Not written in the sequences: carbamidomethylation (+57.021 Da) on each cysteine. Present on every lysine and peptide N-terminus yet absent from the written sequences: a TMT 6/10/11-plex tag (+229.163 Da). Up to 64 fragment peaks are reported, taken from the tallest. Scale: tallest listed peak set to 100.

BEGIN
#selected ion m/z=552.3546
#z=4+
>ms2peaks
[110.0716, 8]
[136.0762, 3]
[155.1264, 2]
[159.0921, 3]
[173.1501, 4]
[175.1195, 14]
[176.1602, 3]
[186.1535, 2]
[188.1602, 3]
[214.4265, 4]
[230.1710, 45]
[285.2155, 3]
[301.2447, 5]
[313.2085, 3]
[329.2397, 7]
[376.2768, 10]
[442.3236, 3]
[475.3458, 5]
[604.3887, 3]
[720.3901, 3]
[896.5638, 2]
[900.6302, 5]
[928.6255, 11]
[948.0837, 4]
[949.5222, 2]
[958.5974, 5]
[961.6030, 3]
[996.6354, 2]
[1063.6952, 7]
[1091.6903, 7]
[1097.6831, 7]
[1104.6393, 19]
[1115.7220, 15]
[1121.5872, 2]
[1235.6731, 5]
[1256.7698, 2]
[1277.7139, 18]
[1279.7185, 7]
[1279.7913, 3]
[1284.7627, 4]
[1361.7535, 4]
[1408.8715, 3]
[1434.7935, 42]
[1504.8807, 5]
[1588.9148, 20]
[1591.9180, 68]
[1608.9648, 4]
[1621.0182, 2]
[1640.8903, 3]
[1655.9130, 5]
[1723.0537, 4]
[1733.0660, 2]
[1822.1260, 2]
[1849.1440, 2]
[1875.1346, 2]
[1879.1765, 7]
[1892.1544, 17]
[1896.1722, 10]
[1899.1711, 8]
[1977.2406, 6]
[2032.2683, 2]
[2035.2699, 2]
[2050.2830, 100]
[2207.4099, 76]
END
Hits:
  VIKEYPGKEVK, fairly confident, 90%
Modified residues: only the fixed ones; Chemical formula: C92[13C]16H180N18[15N]4O25; Calculated monoisotopic mass: 2205.3908 Da; Explained intensity: 19%; From protein: Exocyst complex component 1 (EXOC1, Q9NV70); Species: Homo sapiens; Observed mass: 2205.389 Da; Residues whose order the peaks leave open: K3-E4, P6-K8
Assignments: 136.0762 imm(Y); 230.1710 whole tag; 301.2447 a1; 329.2397 b1; 376.2768 y1; 442.3236 b2; 475.3458 y2; 604.3887 y3; 900.6302 a4; 928.6255 b4; 1063.6952 a5; 1091.6903 b5; 1115.7220 y6

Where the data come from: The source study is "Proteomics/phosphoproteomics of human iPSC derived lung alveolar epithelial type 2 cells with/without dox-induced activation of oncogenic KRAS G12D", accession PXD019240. organism=Homo sapiens. Recorded for this sample: strain: iPSC line with NKX2-1 GFP and SFTPC tdTomato reporters; material: iPSC-derived alveolar epithelial type 2 cells; genotype: doxycycline-inducible KRAS G12D in AAVS1; extract: whole proteome; tmt mix: doxycycline vs vehicle. The digestion used trypsin. What were the spectra measured on? Q Exactive HF-X. These are deconvoluted peaks, so an ion of higher charge, the precursor included, can appear at its 1+ m/z.